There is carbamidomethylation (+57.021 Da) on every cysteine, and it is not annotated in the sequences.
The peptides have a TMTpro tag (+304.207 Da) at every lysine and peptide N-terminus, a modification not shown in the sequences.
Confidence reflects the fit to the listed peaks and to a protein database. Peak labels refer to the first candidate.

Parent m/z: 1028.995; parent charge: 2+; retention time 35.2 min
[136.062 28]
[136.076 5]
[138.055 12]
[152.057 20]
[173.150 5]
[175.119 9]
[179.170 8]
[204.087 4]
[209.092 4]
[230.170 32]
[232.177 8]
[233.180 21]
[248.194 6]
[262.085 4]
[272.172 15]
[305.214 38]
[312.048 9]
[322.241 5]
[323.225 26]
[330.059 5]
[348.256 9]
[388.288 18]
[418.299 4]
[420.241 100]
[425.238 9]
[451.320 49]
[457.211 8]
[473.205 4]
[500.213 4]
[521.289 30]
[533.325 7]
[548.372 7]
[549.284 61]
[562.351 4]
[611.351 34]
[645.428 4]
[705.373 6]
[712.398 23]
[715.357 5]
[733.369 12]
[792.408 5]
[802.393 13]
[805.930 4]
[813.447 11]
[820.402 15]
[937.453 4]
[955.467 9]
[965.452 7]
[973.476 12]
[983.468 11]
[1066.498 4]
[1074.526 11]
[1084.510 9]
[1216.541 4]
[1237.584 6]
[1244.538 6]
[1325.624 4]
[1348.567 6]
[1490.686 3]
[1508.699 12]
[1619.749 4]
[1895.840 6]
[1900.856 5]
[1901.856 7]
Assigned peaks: 451.320 y1 +K; 611.351 y2 +C; 712.398 y3 +T; 813.447 y4 +T; 973.476 y5 +C; 1074.526 y6 +T; 1237.584 y7 +Y; 1508.699 y10 +PSS; 420.241 b1 +D; 549.284 b2 +E; 733.369 b4 +PS; 820.402 b5 +S; 983.468 b6 +Y; 1084.510 b7 +T; 1244.538 b8 +C; 955.467 y5-H2O; 1490.686 y10-H2O; 1619.749 y11-H2O; 715.357 b4-H2O; 802.393 b5-H2O; 965.452 b6-H2O; 1066.498 b7-H2O; 521.289 a2; 705.373 a4; 792.408 a5; 1216.541 a8; 262.085 TC internal; 136.076 imm(Y); 305.214 cleaved tag
Sequence: DEPSSYTCTTCK [very high, 99%]
Mods: only the fixed ones
Bond coverage: 10 of 11
Protein's organism: Mus musculus
Order not shown by the fragments: P3-S4

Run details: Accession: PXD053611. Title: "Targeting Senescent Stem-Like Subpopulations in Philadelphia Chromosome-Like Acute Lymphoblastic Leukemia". Source organism: Mus musculus. The study looks for mechanisms of therapeutic escape in CRLF2-rearranged Ph-like acute lymphoblastic leukemia patient-derived xenografts treated in vivo with the JAK inhibitor ruxolitinib. Leukemia cells harvested at five treatment timepoints from two xenograft models were combined in one TMT16 phosphoproteomics pool. The pool was fractionated, and each run is one fraction. Conditions of this sample: run type: fraction series; material: leukemia cells from xenograft; health: CRLF2-rearranged Ph-like B-cell acute lymphoblastic leukemia; treatment: ruxolitinib in vivo; extract: TiO2 phosphopeptide enrichment; mixed channels: ruxolitinib 0, 3, 7, 28, 56 days in two xenograft models; fraction: 20. Protease for the digest: trypsin. Measured on Q Exactive HF (HCD).